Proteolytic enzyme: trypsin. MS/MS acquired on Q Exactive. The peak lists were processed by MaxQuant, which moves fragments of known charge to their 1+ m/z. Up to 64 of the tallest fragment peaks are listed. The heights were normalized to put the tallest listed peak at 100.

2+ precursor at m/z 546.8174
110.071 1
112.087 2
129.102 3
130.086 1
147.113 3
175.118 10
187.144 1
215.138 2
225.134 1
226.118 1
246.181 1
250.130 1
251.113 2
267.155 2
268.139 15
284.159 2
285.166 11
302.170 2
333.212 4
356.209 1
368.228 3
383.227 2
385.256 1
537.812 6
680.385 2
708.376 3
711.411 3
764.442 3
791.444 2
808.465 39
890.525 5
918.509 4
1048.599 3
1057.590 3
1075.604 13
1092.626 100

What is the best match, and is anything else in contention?
QRPPQTPLR (confidence 0.99)

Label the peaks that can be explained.
1092.63 = parent, 808.47 = y7, 268.14 = b2-NH3, 285.17 = b2, 175.12 = y1, 537.81 = parent-H2O^2, 918.51 = b8, 711.41 = y6, 368.23 = y3-NH3, 708.38 = b6, 791.44 = y7-NH3, 267.16 = b2-H2O, 112.09 = immonium R-NH3, 680.39 = a6, 356.21 = y6^2, 385.26 = y3

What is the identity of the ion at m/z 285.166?
m/z 285.166 is labelled b2, which refers to the first 2 residues (QR), charge 1+.

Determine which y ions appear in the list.
y1, y3, y6 and y7.